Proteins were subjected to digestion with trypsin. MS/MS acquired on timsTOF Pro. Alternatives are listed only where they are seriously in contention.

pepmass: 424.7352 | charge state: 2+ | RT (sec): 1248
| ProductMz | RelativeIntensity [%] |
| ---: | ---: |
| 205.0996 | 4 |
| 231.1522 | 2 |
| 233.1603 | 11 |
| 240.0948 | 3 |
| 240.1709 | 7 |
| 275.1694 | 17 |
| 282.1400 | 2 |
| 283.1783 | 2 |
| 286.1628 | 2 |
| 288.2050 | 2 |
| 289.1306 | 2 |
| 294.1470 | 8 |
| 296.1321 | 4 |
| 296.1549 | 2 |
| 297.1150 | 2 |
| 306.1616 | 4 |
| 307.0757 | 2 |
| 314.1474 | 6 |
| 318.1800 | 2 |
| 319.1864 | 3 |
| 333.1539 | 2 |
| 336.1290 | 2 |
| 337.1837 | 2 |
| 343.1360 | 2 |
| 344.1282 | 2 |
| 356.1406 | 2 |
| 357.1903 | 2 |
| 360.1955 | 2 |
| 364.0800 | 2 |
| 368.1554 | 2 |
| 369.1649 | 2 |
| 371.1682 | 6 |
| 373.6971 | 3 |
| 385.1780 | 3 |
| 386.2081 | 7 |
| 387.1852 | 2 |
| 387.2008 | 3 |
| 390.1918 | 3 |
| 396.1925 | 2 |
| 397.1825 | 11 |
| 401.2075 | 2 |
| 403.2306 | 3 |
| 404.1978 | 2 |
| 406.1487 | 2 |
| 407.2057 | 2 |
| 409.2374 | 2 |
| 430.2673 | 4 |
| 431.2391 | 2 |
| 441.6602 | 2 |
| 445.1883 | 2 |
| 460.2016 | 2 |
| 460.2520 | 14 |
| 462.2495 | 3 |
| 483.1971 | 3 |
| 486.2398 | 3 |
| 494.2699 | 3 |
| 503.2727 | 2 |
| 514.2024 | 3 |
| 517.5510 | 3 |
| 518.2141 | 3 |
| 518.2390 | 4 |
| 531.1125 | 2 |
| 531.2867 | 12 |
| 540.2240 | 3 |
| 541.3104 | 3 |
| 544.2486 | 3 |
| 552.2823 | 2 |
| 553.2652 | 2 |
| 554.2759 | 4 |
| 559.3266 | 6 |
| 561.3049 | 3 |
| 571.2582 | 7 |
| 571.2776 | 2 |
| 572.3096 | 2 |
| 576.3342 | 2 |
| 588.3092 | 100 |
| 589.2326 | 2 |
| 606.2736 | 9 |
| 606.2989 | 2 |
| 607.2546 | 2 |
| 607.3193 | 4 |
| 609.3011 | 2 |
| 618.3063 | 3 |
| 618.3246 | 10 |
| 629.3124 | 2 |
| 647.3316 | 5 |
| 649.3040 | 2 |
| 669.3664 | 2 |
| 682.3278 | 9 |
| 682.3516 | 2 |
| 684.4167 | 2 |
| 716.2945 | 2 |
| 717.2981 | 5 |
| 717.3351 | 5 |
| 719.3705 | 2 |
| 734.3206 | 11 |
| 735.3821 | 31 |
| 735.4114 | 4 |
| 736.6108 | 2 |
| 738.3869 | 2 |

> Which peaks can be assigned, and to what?
m/z 275.1694: y3
m/z 403.2306: y4
m/z 460.2520: y5
m/z 531.2867: y6
m/z 588.3092: y7
m/z 735.3821: y8
m/z 318.1800: b3
m/z 386.2081: y4-NH3
m/z 571.2776: y7-NH3
m/z 233.1603: a2
m/z 314.1474: internal-GAGQ
m/z 333.1539: internal-FGAG

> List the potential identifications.
1) LFGAGQGAK, 99%

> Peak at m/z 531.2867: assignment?
The signal at m/z 531.2867 corresponds to y6, namely the last 6 residues (AGQGAK), charge 1+.